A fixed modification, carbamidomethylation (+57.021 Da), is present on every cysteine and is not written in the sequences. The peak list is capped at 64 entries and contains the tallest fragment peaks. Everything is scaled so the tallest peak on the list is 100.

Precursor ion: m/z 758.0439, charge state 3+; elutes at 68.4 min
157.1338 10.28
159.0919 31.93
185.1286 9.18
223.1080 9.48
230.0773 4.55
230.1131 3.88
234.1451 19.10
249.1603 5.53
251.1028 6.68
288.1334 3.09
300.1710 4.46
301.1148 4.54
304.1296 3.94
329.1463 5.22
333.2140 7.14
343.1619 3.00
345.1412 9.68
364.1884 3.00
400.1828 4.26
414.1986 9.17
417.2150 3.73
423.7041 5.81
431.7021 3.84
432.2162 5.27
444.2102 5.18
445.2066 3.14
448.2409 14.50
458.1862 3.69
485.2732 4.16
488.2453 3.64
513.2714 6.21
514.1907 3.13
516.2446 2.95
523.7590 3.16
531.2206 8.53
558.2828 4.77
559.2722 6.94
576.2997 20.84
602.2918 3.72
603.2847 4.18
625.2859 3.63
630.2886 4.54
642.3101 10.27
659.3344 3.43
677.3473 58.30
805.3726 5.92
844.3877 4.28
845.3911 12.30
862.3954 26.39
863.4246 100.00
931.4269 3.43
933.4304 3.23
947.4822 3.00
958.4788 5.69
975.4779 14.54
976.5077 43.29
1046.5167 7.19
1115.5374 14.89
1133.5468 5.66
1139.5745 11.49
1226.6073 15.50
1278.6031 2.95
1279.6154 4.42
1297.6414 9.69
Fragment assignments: 157.13: a2+ | 159.09: imm W | 185.13: b2+ | 223.11: internal-SY-CO | 230.08: internal-ND | 230.11: internal-TQ | 234.15: y2+ | 251.10: internal-SY | 288.13: internal-WT | 300.17: internal-LW | 301.11: internal-AND | 329.15: internal-NDV | 333.21: y3+ | 343.16: internal-QDV | 345.14: internal-TQD | 364.19: internal-SYL | 400.18: internal-ANDV | 414.20: b4+ | 423.70: y7-NH3++ | 432.22: y7++ | 444.21: internal-TQDV | 445.21: internal-TQDV 13C | 448.24: y4+ | 458.19: internal-NDVE | 485.27: a5+ | 513.27: b5+ | 531.22: internal-WTQD | 559.27: y5-NH3+ | 576.30: y5+ | 625.29: b6-NH3+ | 642.31: b6+ | 659.33: y6-H2O+ | 677.35: y6+ | 805.37: b7+ | 844.39: b8-H2O+ | 862.40: b8+ | 863.42: y7+ | 947.48: a9+ | 975.48: b9+ | 976.51: y8+ | 1046.52: b10+ | 1115.54: b11-H2O+ | 1133.55: b11+ | 1139.57: y9+ | 1226.61: y10+ | 1278.60: b12-H2O+ | 1279.62: b12-H2O+ 13C | 1297.64: y11+
Sequences that fit:
  LANDVEYGLASYLWTQDVSK [high]
Molecular formula: C103H154N24O34; Calculated monoisotopic mass: 2271.1059 Da; Share of listed intensity explained: 89%; Cleavages seen: 16 of 19; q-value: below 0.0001; Protein match: 5-carboxymethyl-2-hydroxymuconate semialdehyde dehydrogenase (hpaE, A0A6L9JJ76); Species: Photorhabdus laumondii; Observed mass: 2271.110 Da; Order taken from the database: L1-A2, N3-D4, S19-K20

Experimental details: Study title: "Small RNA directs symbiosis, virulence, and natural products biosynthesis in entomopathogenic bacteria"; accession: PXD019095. Origin (species): Photorhabdus laumondii. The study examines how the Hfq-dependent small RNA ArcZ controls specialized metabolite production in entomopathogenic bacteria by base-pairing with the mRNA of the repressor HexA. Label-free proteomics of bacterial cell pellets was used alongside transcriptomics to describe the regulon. Protein digestion was performed with trypsin. Recorded on Q Exactive.